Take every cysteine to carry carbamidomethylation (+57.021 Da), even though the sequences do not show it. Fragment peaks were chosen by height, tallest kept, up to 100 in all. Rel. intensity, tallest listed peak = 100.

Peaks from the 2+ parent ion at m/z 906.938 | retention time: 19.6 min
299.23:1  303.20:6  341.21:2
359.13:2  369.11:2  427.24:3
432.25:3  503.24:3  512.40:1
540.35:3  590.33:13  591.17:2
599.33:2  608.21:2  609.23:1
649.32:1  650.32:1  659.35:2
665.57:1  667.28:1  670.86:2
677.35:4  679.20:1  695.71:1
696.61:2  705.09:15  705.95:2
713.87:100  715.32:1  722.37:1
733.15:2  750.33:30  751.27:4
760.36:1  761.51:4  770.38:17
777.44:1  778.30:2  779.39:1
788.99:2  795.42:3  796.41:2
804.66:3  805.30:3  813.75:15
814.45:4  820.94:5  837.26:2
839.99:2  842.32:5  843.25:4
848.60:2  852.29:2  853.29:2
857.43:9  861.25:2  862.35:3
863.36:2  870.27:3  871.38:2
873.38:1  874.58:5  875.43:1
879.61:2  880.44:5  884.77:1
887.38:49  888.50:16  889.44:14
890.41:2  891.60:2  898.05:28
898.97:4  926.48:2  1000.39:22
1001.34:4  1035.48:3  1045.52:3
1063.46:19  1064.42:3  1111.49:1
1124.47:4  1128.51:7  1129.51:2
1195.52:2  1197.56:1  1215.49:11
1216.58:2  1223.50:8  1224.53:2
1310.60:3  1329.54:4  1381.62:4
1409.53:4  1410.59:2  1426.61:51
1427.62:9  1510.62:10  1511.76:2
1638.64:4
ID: VSSLPNSQIHCSAEQR
Match confidence: almost certain
Also possible: nothing close
PTMs: only the fixed ones
Calculated monoisotopic mass: 1811.8584 Da
Share of listed intensity explained: 76%
Bond coverage: 15 of 15
Neutral mass: 1811.861 Da
Assigned peaks: 303.20 y2, 432.25 y3, 503.24 y4, 590.33 y5, 591.17 y5 isotope, 608.21 y10++, 713.87 y12++, 750.33 y6, 751.27 y6 isotope, 770.38 y13++, 795.42 b8-H2O, 813.75 y14++, 857.43 y15++, 870.27 y7-NH3, 887.38 y7, 888.50 y7 isotope, 898.05 p-H2O++, 926.48 b9, 1000.39 y8, 1001.34 y8 isotope, 1035.48 a10, 1045.52 b10-H2O, 1063.46 b10, 1064.42 b10 isotope, 1128.51 y9, 1129.51 y9 isotope, 1215.49 y10, 1216.58 y10 isotope, 1223.50 b11, 1224.53 b11 isotope, 1310.60 b12, 1329.54 y11, 1381.62 b13, 1409.53 y12-NH3, 1410.59 y12-NH3 isotope, 1426.61 y12, 1427.62 y12 isotope, 1510.62 b14, 1511.76 b14 isotope, 1638.64 b15

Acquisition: Sample conditions: run type: standard; material: synthetic tryptic peptide pool. The instrument was Orbitrap Fusion ETD, and the fragmentation method was CID. Fragment m/z values are accurate only to about 0.5. Origin: chemical peptide synthesis.